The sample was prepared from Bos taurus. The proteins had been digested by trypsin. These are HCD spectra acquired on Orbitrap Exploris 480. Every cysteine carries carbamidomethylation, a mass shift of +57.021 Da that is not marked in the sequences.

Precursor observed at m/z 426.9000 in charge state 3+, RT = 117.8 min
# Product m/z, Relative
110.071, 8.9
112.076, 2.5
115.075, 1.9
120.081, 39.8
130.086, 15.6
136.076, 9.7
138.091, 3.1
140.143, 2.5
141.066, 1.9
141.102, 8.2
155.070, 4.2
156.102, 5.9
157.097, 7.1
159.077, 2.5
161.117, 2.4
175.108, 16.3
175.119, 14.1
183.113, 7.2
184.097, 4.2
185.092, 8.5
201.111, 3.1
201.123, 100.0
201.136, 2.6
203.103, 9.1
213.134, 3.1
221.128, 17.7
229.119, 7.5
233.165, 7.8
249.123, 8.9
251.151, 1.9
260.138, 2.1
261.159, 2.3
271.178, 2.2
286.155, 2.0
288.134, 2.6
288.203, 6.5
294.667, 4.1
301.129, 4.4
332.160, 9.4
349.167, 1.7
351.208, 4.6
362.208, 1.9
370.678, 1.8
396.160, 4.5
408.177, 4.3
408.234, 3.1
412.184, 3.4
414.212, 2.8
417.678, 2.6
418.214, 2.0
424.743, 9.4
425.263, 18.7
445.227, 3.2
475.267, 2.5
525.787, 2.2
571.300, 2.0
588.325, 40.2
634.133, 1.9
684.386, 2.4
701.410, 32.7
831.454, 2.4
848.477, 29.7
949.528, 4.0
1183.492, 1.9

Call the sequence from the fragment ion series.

A precursor at m/z 426.9000 with charge 3+ means a neutral mass of 1277.678 Da.

y ions: C-terminus first, starting mass water plus a proton (19.018):
y1 175.119: +156.101 = R
y2 288.203: +113.084 = L/I
y3 425.263: +137.060 = H
y4 588.325: +163.062 = Y
y5 701.410: +113.085 = L/I
y6 848.477: +147.067 = F
y7 949.528: +101.051 = T
From the last y ion to the whole peptide (MH+): 329.16 = residues not identified by this step

The steps fix {329.16}TFLYHLR, where a mass stands for residues that they leave open. Leu and Ile weigh the same, so both are written L.

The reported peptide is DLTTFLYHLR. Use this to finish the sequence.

329.16 = DLT (calculated 329.159)
Its calculated mass is 1277.677 Da, and the precursor gives 1277.678.

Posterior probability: 0.99
Ion assignments: 201.123 is a(2); 588.325 is y(4); 120.081 is immonium F; 701.410 is y(5); 848.477 is y(6); 425.263 is y(3); 221.128 is internal TF-CO; 175.108 is internal TT-CO; 175.119 is y(1); 136.076 is immonium Y; 424.743 is y(6) 2+; 203.103 is internal TT; 110.071 is immonium H; 249.123 is internal TF; 185.092 is internal TT-H2O; 233.165 is internal FL-CO; 229.119 is b(2); 288.203 is y(2); 351.208 is y(5) 2+; 301.129 is internal YH; 294.667 is y(4) 2+; 949.528 is y(7); 213.134 is y(3) 2+; 408.234 is y(3)-NH3; 414.212 is internal LYH; 475.267 is y(7) 2+; 684.386 is y(5)-NH3; 831.454 is y(6)-NH3; 261.159 is internal FL; 271.178 is y(2)-NH3; 525.787 is y(8) 2+; 286.155 is y(4)-NH3 2+; 571.300 is y(4)-NH3; 362.208 is internal TFL; 251.151 is internal HL